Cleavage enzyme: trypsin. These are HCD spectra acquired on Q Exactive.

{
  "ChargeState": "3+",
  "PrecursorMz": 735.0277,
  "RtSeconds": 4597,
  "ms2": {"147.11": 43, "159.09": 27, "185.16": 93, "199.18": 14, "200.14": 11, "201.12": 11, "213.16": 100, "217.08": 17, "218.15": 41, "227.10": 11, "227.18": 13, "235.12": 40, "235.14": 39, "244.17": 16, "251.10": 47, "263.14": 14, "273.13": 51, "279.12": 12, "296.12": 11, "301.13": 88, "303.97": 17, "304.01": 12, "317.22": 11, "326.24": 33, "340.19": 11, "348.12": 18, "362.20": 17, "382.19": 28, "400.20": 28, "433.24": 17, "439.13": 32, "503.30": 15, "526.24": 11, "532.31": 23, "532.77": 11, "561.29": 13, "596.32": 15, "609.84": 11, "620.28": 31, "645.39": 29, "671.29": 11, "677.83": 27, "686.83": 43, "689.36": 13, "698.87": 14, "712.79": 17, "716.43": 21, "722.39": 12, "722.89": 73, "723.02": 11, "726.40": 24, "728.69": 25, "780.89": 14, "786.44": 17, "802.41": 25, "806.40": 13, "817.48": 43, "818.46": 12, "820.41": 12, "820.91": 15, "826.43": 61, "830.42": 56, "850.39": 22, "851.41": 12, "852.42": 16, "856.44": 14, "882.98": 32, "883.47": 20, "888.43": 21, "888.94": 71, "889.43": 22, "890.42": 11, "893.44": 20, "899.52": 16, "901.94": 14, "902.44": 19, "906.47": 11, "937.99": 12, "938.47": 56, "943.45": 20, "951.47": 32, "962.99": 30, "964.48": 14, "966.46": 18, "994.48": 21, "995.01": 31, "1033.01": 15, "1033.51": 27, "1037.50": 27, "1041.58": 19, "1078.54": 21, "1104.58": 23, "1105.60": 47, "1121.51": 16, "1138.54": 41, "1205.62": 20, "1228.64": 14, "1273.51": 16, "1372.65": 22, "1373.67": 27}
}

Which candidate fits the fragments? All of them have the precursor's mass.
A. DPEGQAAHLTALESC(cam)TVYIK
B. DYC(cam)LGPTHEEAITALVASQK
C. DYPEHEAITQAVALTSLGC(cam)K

Choice B (DYC(cam)LGPTHEEAITALVASQK). Matched b and y ion counts: 1 for A, 13 for B and 4 for C.

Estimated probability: 0.99
Peak identities:
147.11	y(1)
251.10	a(2)
362.20	y(3)
433.24	y(4)
439.13	b(3)
532.31	y(5)
645.39	y(6)
698.87	y(13)++
716.43	y(7)
817.48	y(8)
826.43	y(16)++
882.98	y(17)++
962.99	y(18)++
1273.51	b(11)
Further peaks fit a co-eluting peptide: HYVYGPIPHTFEEEWVAK, 3+, precursor 734.69. Ions: y(2) 218.15, b(2) 301.13, y(3) 317.22, b(3) 400.20, y(4) 503.30, b(5) 620.28, b(7) 830.42, y(7) 890.42, y(8) 1037.50, y(9) 1138.54, y(11) 1372.65